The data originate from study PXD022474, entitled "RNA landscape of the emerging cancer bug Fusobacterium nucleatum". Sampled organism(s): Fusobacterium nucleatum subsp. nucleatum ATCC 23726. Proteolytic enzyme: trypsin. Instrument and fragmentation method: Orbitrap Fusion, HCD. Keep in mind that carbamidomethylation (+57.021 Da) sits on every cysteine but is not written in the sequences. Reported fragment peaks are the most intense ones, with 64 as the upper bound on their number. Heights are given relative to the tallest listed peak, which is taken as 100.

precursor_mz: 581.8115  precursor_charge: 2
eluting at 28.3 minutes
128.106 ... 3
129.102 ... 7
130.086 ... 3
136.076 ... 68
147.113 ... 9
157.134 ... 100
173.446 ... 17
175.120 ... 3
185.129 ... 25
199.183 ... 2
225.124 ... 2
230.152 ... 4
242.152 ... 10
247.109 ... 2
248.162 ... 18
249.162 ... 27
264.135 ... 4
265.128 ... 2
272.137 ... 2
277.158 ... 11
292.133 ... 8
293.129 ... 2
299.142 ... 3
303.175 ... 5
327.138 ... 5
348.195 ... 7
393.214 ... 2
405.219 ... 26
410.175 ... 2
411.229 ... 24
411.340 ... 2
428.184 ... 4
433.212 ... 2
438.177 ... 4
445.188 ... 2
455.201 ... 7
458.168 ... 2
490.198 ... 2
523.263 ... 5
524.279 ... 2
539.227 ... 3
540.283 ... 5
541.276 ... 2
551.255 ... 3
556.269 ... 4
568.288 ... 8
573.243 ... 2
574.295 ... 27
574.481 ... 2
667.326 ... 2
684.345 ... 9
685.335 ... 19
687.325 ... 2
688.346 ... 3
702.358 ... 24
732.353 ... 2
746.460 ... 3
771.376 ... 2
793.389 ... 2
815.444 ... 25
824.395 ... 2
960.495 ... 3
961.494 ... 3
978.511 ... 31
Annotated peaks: 129.10 is y(1)-H2O | 130.09 is y(1)-NH3 | 136.08 is imm Y | 147.11 is y(1) | 157.13 is a(2) | 185.13 is b(2) | 230.15 is y(2)-H2O | 242.15 is internal-LQ | 248.16 is y(2) | 249.16 is internal-IY-CO | 264.14 is internal-QY-CO | 277.16 is internal-IY | 292.13 is internal-QY | 299.14 is internal-YY-CO | 327.14 is internal-YY | 348.20 is b(3) | 393.21 is y(3)-H2O | 405.22 is internal-YLQ | 410.18 is internal-YYT-H2O | 411.23 is y(3) | 428.18 is internal-YYT | 455.20 is internal-QYY | 556.27 is y(4)-H2O | 568.29 is internal-YLQY | 574.30 is y(4) | 684.35 is y(5)-H2O | 685.34 is y(5)-NH3 | 702.36 is y(5) | 815.44 is y(6) | 960.50 is y(7)-H2O | 961.49 is y(7)-NH3 | 978.51 is y(7)
Peptide matches: {"AIYLQYYTK": "99%"}
Modifications: none; Elemental formula: C57H83N11O15; Monoisotopic mass: 1161.6070 Da; Error: +1.2 ppm; Intensity explained: 85%; Cleavages seen: 7 of 8; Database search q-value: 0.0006